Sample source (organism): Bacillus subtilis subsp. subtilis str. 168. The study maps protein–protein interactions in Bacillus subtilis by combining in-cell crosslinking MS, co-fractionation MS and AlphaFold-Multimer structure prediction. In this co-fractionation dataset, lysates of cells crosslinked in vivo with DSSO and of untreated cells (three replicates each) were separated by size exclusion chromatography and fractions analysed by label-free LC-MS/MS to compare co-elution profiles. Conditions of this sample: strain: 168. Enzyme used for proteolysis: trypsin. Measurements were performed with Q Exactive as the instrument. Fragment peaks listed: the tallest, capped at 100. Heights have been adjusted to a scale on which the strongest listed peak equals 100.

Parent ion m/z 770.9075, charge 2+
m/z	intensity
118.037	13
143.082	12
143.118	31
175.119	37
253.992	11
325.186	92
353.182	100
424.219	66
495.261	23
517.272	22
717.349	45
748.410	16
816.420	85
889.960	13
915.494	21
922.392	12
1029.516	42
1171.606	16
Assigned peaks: 143.082 internal AA | 175.119 y1 | 353.182 b4-NH3 | 424.219 b5-NH3 | 517.272 y4 | 717.349 y6 | 816.420 y7 | 915.494 y8 | 1171.606 y11
Best candidate: QAGIAANVVAEINDR (0.99)
Chemical formula: C64H109N21O23
Mass error: -0.0 ppm
Source protein: Pyruvate dehydrogenase E1 component subunit beta (pdhB, P21882)
Residues: 266-280
Precursor neutral mass: 1539.800 Da
Order not shown by the fragments: Q1-I4, A5-N7, A10-E11, I12-D14